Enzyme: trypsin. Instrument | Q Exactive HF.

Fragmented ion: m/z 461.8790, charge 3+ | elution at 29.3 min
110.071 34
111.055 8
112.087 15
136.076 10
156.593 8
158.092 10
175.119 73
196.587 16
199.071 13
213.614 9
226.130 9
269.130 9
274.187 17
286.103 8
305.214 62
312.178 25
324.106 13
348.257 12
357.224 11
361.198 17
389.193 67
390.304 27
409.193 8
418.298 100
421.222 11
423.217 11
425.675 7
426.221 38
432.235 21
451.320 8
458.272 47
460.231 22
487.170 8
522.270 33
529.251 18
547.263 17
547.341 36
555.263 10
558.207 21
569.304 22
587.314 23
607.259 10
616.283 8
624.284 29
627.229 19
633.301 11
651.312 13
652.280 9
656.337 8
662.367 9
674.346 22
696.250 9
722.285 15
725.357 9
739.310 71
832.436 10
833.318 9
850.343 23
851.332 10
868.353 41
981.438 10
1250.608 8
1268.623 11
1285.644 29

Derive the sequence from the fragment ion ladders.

With a charge of 3+, the precursor at m/z 461.8790 amounts to 1382.615 Da as a neutral molecule.

Here is the y series, read from the C-terminus and starting from water plus a proton (19.018):
y1 175.119: +156.101 = R
y2 312.178: +137.059 = H
y3 426.221: +114.043 = N
y4 555.263: +129.042 = E
From the last y ion to the whole peptide (MH+): 828.36 = an unresolved gap

Reading from the N-terminal end, the b series starts at a proton (1.007):
b1 418.298: +417.291 = L/I with the terminal +304.21
b2 547.341: +129.043 = E
b3 662.367: +115.026 = D

b 662.367 plus y 555.263 differs from the neutral mass plus two protons by 167.00 = S(+79.97)

Matched peptide: [+304.2071]-LEDS[+79.9663]ENHR. Calculated mass: 1382.615 Da. The mass differences alone cannot distinguish L from I.

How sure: almost certain, 99%
Peak labels: 175.119 y1 +R, 312.178 y2 +H, 156.593 y2++, 426.221 y3 +N, 213.614 y3++, 555.263 y4 +E, 418.298 b1 +[+304.2071]-L, 547.341 b2 +E, 662.367 b3 +D, 158.092 y1-NH3, 409.193 y3-NH3, 269.130 y4-H2O++, 624.284 y5-H3PO4, 739.310 y6-H3PO4, 868.353 y7-H3PO4, 390.304 a1, 110.071 Imm-H, 112.087 Imm-R-NH3, 305.214 tag ion